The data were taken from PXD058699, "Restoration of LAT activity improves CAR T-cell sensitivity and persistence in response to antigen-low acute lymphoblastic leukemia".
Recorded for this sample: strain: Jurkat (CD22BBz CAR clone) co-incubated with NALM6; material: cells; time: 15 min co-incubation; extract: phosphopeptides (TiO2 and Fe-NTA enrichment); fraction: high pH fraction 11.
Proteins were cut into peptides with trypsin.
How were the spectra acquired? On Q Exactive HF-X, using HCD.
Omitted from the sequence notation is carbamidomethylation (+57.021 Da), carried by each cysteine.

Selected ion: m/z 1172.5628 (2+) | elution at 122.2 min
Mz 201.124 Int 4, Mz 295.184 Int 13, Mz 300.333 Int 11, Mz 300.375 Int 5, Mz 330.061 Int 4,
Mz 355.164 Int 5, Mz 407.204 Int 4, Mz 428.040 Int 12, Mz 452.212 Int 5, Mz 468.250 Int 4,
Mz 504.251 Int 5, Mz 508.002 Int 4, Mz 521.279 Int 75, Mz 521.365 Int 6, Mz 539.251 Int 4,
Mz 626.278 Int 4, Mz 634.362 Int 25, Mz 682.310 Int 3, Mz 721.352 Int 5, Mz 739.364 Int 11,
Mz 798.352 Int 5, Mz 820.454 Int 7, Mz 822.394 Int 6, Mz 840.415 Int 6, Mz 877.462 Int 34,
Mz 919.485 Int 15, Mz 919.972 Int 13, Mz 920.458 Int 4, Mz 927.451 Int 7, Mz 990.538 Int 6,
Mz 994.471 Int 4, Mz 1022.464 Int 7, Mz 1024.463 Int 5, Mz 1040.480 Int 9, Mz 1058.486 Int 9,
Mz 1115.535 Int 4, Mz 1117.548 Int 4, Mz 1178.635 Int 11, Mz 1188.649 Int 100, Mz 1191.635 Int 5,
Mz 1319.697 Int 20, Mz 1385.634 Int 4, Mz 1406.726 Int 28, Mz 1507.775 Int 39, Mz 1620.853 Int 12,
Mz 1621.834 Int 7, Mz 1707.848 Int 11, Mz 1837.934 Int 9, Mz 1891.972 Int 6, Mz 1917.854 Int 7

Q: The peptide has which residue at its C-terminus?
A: Arginine, written R.

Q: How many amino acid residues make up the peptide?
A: 21 residues in total.

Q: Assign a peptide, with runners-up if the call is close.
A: GDLS[+79.9663]PSSLTSMPTLGWLPENR[+6.0201] 0.90

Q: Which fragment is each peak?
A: 1188.649 = y10, 521.279 = y4, 1507.775 = y13, 877.462 = y7, 1406.726 = y12, 634.362 = y5, 1319.697 = y11, 295.184 = y2, 1620.853 = y14, 739.364 = b8-H3PO4, 1058.486 = b11-H3PO4, 927.451 = b10-H3PO4, 820.454 = y6, 990.538 = y8, 840.415 = b9-H3PO4, 1891.972 = y17, 504.251 = y4-NH3, 355.164 = b4-H3PO4, 452.212 = b5-H3PO4, 539.251 = b6-H3PO4, 626.278 = b7-H3PO4, 201.124 = int(SL), 407.204 = y3-NH3

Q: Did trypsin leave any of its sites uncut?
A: It has none.

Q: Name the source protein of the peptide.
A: Microtubule organization protein AKNA (AKNA, Q7Z591), residues 531 to 551.